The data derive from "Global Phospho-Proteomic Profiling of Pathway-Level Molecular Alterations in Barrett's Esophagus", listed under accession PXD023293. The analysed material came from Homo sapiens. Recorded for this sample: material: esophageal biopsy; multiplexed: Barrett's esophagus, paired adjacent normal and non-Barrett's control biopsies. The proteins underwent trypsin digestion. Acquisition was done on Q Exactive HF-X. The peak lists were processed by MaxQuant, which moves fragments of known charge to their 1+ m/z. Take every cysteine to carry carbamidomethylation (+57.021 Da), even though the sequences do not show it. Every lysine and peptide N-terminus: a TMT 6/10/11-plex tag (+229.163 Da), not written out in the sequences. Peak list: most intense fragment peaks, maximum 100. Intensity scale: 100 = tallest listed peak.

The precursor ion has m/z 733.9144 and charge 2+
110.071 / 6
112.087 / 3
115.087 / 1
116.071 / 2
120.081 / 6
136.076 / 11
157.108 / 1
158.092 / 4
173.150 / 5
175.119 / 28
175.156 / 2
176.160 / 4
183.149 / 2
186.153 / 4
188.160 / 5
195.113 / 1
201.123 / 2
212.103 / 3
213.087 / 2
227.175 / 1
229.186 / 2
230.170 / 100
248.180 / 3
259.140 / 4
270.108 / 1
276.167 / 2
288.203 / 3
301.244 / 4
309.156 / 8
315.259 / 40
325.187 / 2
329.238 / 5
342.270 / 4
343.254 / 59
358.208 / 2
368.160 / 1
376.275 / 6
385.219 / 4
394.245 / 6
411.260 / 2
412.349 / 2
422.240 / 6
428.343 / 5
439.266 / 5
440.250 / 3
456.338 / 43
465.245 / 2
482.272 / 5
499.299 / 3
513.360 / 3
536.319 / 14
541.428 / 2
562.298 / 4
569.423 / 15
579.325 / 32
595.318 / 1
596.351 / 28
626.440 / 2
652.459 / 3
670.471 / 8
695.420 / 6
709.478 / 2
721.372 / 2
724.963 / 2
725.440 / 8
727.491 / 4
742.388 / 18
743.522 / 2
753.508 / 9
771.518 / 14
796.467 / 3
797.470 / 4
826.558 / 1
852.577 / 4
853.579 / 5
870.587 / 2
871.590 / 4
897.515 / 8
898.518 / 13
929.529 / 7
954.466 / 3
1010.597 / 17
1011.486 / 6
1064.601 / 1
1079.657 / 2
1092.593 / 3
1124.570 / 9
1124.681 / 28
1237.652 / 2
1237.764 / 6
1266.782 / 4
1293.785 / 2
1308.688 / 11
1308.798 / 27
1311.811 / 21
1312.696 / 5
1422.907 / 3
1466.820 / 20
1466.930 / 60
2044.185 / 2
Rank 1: ILGPDFGYVTR - 0.85; LLGPDFGYVTR - 0.10
These differ only by I and L, which have the same mass.
Mods: only the fixed ones
Chemical formula: C66[13C]4H108N15[15N]O18
Precursor error: +0.7 ppm
Explained intensity: 44%
Bond coverage: 9 of 10
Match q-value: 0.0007
Neutral mass: 1465.814 Da
Annotated peaks for the first candidate:
175.12,y1
276.17,y2
595.32,y5
742.39,y6
954.47,y8
1011.49,y9
1124.57,y10
343.25,b1
456.34,b2
513.36,b3
725.44,b5
929.53,b7
1092.59,b8
157.11,y1-H2O
158.09,y1-NH3
259.14,y2-NH3
358.21,y3-NH3
315.26,a1
428.34,a2
1064.60,a8
1466.82,p
270.11,int. GPD
368.16,int. FGY
112.09,immonium R-NH3
120.08,immonium F
136.08,immonium Y
230.17,whole tag